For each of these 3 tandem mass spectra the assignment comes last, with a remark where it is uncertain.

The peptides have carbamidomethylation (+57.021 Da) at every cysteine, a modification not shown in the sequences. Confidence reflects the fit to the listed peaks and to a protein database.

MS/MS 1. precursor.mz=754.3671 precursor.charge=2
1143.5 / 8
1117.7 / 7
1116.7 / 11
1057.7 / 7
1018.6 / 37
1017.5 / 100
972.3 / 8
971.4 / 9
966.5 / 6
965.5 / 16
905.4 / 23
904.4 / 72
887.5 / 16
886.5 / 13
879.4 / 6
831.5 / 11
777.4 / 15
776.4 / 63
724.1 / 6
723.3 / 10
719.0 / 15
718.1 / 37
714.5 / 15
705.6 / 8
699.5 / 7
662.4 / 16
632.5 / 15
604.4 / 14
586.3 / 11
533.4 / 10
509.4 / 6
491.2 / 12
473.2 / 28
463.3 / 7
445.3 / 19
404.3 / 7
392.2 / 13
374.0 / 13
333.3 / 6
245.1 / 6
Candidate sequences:
#1 EDFVLQNEEASVK (confidence 99%)
Interpreted peaks: 333.3: y3 +SVK, 404.3: y4 +A, 533.4: y5 +E, 662.4: y6 +E, 776.4: y7 +N, 904.4: y8 +Q, 1017.5: y9 +L, 509.4: y9++, 1116.7: y10 +V, 632.5: y11++ +F, 245.1: b2 +ED, 392.2: b3 +F, 491.2: b4 +V, 604.4: b5 +L, 886.5: y8-H2O, 887.5: y8-NH3, 473.2: b4-H2O, 586.3: b5-H2O, 463.3: a4, 777.4: y7 isotope, 905.4: y8 isotope, 1018.6: y9 isotope, 1117.7: y10 isotope

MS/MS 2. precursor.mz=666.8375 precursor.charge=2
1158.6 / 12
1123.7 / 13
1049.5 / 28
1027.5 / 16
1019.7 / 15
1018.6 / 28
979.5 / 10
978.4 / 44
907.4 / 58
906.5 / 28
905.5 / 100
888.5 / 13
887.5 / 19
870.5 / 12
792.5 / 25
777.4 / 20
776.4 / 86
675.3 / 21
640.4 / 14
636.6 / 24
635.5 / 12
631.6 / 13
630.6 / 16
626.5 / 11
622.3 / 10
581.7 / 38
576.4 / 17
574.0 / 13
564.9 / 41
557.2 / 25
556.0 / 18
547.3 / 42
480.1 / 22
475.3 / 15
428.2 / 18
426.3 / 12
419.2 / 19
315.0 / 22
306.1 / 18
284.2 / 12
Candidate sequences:
#1 ADQIETQQLMR (confidence 90%)
Interpreted peaks: 306.1: y2 +MR, 419.2: y3 +L, 547.3: y4 +Q, 675.3: y5 +Q, 776.4: y6 +T, 905.5: y7 +E, 1018.6: y8 +I, 574.0: y9++ +Q, 315.0: b3 +ADQ, 428.2: b4 +I, 557.2: b5 +E, 1027.5: b9, 1158.6: b10 +M, 887.5: y7-H2O, 564.9: y9-H2O++, 640.4: b6-H2O, 777.4: y6 isotope, 906.5: y7 isotope, 1019.7: y8 isotope

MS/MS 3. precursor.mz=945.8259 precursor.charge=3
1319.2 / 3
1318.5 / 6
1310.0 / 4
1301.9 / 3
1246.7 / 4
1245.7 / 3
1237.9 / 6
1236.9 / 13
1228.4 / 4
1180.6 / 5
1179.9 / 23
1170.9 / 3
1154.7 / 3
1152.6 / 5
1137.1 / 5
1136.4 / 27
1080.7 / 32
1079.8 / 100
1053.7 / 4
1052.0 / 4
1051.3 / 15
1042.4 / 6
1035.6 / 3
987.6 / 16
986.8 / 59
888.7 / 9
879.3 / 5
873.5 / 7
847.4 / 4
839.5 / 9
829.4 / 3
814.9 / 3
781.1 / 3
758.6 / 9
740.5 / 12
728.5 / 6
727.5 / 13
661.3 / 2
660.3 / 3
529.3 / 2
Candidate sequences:
#1 GCSPGESASGGLSKKLLLGSPSSLSPFSK (confidence 55%)
Interpreted peaks: 781.1: y15++, 888.7: y17++ +SK, 1310.0: y27++, 1079.8: b23++, 1136.4: b24++ +L, 1179.9: b25++ +S, 1042.4: b12-H2O

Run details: The proteins had been digested by trypsin. Mass spectrometer: LTQ Orbitrap Velos. Fragmentation method: CID. Low-resolution MS/MS; allow 0.5 m/z on fragment masses.